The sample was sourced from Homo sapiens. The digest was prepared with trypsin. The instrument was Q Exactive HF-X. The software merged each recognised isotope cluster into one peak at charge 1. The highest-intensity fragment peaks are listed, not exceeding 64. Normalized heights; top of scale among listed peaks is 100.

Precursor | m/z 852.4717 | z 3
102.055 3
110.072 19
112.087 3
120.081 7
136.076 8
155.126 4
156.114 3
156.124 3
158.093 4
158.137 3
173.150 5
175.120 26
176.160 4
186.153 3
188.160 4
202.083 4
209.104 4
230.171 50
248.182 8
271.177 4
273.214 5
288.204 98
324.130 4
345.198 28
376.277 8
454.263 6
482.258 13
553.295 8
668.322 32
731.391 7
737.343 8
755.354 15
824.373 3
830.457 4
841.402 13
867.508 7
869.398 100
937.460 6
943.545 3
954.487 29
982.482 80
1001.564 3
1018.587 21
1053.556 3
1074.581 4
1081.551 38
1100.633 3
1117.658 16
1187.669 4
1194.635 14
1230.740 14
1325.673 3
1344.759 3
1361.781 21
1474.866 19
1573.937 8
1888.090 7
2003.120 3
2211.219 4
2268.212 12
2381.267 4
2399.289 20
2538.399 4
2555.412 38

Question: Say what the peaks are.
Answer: 175.120 [y1] | 288.204 [y2] | 1018.587 [y7] | 1117.658 [y8] | 1230.740 [y9] | 1361.781 [y10] | 1474.866 [y11] | 1573.937 [y12] | 1888.090 [y15] | 2003.120 [y16] | 2211.219 [y18] | 345.198 [b1] | 482.258 [b2] | 553.295 [b3] | 668.322 [b4] | 755.354 [b5] | 869.398 [b6] | 982.482 [b7] | 1081.551 [b8] | 1194.635 [b9] | 1325.673 [b10] | 2268.212 [b17] | 158.093 [y1-NH3] | 271.177 [y2-NH3] | 1001.564 [y7-NH3] | 1100.633 [y8-NH3] | 1344.759 [y10-NH3] | 737.343 [b5-H2O] | 454.263 [a2] | 841.402 [a6] | 954.487 [a7] | 1053.556 [a8] | 2555.412 [prec] | 202.083 [internal SN] | 209.104 [internal HA] | 324.130 [internal HAD] | 110.072 [imm H] | 112.087 [imm R-NH3] | 230.171 [tag ion]

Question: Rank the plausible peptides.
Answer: [TMT6plex]-DHADSNIVIMLVGNK[TMT6plex]SDLR
Probability: 99%